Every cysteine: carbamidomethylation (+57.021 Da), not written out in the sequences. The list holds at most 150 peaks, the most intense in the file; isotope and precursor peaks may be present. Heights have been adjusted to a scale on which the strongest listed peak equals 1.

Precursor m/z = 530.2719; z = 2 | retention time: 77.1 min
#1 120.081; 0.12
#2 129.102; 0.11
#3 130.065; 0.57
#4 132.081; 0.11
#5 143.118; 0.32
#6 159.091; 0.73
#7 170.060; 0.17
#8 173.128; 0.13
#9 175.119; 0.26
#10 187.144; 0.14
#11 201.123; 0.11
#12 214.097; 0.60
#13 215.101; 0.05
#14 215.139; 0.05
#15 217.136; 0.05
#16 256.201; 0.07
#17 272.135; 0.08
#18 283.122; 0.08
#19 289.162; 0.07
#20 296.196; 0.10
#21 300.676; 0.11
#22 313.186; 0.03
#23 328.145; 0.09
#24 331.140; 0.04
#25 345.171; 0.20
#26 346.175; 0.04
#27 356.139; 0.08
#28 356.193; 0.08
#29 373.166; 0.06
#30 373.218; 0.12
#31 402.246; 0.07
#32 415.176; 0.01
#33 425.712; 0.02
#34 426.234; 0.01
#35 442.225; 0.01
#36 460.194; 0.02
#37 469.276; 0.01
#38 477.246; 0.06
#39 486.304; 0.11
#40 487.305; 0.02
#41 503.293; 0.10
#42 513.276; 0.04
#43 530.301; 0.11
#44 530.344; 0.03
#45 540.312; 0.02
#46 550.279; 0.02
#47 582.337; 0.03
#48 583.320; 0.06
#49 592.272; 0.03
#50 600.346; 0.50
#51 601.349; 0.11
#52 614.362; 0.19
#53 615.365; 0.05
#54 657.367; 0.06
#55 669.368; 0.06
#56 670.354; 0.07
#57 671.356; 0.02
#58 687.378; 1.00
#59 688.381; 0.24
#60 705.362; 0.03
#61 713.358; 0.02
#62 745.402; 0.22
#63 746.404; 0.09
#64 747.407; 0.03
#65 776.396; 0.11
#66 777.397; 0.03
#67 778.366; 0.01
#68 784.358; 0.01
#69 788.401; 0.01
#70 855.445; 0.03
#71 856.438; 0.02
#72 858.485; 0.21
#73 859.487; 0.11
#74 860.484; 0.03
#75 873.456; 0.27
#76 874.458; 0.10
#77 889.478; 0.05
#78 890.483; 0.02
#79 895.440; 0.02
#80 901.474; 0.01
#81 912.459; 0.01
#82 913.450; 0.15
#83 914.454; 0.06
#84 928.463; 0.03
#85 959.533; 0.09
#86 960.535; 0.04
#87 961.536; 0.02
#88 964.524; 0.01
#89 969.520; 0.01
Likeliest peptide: WWSPTINR, very strong
Formula: C50H70N14O12; Mass error: -0.5 ppm; Intensity explained: 46%; Cleavages seen: 7 of 7; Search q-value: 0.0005
Identified fragments: 175.119 y1, 289.162 y2, 402.246 y3, 503.293 y4, 600.346 y5, 300.676 y5²⁺, 687.378 y6, 873.456 y7, 373.166 b2, 460.194 b3, 272.135 y2-NH3, 582.337 y5-H2O, 583.320 y5-NH3, 669.368 y6-H2O, 670.354 y6-NH3, 855.445 y7-H2O, 856.438 y7-NH3, 345.171 a2, 187.144 TI-CO internal, 215.139 TI internal, 426.234 PTIN internal, 159.091 imm(W), 346.175 a2+i, 601.349 y5+i, 671.356 y6-NH3+i, 688.381 y6+i, 874.458 y7+i

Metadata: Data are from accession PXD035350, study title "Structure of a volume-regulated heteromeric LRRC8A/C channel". Species in the dataset: Homo sapiens and Mus musculus. The peptides come from proteins digested with trypsin. Tandem mass spectra were obtained on Orbitrap Exploris 480.